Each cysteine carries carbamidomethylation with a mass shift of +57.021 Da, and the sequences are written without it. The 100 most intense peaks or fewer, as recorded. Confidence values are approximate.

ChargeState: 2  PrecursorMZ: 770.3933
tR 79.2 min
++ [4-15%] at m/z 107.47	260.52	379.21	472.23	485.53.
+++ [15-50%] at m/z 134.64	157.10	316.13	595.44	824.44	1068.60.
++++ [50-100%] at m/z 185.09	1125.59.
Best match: [Acetyl]-AAMVGMLANFLGFR, 40%
Explained peaks:
ion	m/z
y3 +GFR	379.21
y7	824.44
y10 +GML	1125.59
b2 +[Acetyl]-AA	185.09
b3 +M	316.13
b5 +VG	472.23
a2	157.10

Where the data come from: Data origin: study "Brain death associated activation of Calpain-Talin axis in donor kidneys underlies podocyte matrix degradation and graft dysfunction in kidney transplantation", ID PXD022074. The sample material stems from Homo sapiens. The enzyme used for digestion was trypsin. Instrument | Q Exactive HF.